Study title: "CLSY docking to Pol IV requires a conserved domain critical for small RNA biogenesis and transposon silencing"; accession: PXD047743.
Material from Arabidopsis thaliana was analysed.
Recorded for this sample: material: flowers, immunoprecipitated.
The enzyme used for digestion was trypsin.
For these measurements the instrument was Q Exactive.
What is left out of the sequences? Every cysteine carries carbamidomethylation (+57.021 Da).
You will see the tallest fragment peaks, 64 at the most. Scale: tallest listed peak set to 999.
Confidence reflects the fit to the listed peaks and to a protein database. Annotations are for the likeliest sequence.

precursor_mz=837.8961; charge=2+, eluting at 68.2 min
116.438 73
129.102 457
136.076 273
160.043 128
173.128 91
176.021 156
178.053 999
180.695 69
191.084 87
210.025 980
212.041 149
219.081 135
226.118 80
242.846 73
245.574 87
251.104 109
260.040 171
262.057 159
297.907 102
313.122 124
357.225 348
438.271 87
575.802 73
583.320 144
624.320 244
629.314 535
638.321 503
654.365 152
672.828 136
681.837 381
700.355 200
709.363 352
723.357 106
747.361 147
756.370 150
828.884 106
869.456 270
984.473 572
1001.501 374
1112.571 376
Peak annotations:
ion	m/z
y2	313.122
b3	357.225
b5	583.320
b6	654.365
b8	869.456
b9	984.473
b10	1112.571
b11(2+)	638.321
b12(2+)	681.837
b13(2+)	747.361
b11-H2O(2+)	629.314
b12-H2O(2+)	672.828
a2	173.128
p-H2O(2+)	828.884
int. SM-CO	191.084
int. SM	219.081
int. YS	251.104
imm Y	136.076
Rank 1: SIRPEATNDKYSMY
Est. probability: 99%
Modifications: none; Chemical formula: C72H111N19O25S; Precursor error: +3.4 ppm; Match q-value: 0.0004